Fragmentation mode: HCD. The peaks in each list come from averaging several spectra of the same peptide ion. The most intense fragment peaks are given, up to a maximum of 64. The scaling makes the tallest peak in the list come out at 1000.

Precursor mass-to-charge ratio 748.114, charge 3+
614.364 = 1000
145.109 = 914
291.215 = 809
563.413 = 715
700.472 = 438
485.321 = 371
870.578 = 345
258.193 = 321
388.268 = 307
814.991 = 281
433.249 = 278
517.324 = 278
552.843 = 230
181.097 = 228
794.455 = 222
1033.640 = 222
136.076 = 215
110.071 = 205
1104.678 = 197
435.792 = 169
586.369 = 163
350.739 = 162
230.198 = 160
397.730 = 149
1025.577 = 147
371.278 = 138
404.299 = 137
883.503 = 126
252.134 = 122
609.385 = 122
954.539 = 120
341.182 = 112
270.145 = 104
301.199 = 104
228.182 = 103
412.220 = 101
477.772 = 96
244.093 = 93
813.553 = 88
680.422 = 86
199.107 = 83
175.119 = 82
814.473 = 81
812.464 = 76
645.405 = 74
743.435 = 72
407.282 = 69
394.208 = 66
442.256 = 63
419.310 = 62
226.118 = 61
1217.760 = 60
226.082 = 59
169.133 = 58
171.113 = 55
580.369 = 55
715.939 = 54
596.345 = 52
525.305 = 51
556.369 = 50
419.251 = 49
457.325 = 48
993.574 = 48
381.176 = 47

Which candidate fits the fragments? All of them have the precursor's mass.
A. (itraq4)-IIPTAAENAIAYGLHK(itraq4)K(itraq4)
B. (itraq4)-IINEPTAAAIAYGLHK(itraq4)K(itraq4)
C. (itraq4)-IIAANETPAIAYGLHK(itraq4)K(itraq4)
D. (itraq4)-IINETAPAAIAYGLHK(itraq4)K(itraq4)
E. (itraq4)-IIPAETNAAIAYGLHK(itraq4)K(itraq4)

B fits best. The b and y ions that match come to 18 for A, 25 for B, 18 for C, 23 for D and 20 for E.

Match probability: 0.99
Ion assignments: 291.215 (y1), 563.413 (y2), 700.472 (y3), 350.739 (y3^2+), 813.553 (y4), 407.282 (y4^2+), 870.578 (y5), 435.792 (y5^2+), 1033.640 (y6), 517.324 (y6^2+), 1104.678 (y7), 552.843 (y7^2+), 1217.760 (y8), 609.385 (y8^2+), 680.422 (y10^2+), 715.939 (y11^2+), 814.991 (y13^2+), 258.193 (b1), 371.278 (b2), 485.321 (b3), 614.364 (b4), 812.464 (b6), 883.503 (b7), 954.539 (b8), 1025.577 (b9), 794.455 (b6-H2O), 230.198 (a1), 457.325 (a3), 586.369 (a4), 171.113 (internal GL), 181.097 (internal PT-H2O), 199.107 (internal PT), 226.082 (internal NE-H2O), 244.093 (internal NE), 252.134 (internal PTA-H2O), 270.145 (internal PTA), 341.182 (internal PTAA), 412.220 (internal PTAAA), 525.305 (internal PTAAAI), 580.369 (internal GLHK(itraq4)), 110.071 (imm. H), 136.076 (imm. Y), 145.109 (whole tag)